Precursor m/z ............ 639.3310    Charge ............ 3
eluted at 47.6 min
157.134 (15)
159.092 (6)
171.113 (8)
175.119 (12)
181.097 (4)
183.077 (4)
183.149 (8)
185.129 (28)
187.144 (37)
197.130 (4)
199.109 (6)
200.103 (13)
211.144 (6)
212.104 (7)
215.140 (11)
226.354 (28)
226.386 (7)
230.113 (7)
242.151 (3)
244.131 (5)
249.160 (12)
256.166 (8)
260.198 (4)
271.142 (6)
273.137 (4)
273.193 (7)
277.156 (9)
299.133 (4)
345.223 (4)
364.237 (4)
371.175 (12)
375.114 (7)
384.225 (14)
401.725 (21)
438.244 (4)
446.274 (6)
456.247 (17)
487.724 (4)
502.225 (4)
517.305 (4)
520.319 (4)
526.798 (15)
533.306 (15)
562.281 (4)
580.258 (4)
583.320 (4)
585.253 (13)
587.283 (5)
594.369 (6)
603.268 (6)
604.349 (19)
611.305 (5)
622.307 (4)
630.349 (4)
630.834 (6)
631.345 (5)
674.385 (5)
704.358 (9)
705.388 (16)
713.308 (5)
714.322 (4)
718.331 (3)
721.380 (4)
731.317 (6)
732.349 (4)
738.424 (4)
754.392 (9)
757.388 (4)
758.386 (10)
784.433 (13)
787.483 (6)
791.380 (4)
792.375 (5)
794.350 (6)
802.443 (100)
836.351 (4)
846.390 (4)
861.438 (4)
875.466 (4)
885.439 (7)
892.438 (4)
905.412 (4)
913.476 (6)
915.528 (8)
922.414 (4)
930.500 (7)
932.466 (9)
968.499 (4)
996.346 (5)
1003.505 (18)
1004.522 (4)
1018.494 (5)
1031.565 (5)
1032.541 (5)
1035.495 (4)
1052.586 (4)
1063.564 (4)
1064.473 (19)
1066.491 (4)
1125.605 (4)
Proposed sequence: LAAQPLC[+57.0215]MTQPTASGTLR
P(correct): 0.99
Not ruled out: none found
Elemental formula: C80H138N24O26S2 | Precursor mass error: +2.9 ppm | Share of listed intensity explained: 38% | Bonds covered: 13 of 17 | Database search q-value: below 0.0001 | Protein match: Rhotekin (RTKN, Q9BST9) | Neutral mass: 1914.971 Da
Interpreted peaks:
y1 +R 175.12
y4 +GTL 446.27
y5 +S 533.31
y6 +A 604.35
y7 +T 705.39
y8 +P 802.44
y8++ 401.73
y9 +Q 930.50
b2 +LA 185.13
b3 +A 256.17
b4 +Q 384.23
b6 +PL 594.37
b7 +C[+57.0215] 754.39
b8 +M 885.44
y8-H2O 784.43
y9-NH3 913.48
a2 157.13
int(AAQ) 271.14
int(PLC[+57.0215]) 371.18
int(PLC[+57.0215]MT) 603.27

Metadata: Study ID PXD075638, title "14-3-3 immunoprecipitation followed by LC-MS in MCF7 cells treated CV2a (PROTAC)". The sample was sourced from Homo sapiens. Pan-14-3-3 antibody immunoprecipitation from 1 mg lysate on protein A/G magnetic beads, on-bead trypsin digestion, C18 desalting; nanoLC C18 50 cm, 68 min gradient, Orbitrap Exploris 480, DDA HCD positive mode. Recorded for this sample: strain: MCF7; material: cells; extract: pan-14-3-3 immunoprecipitation. The peptides result from digestion with trypsin. Peptides were fragmented with HCD and the spectra were recorded on Orbitrap Exploris 480.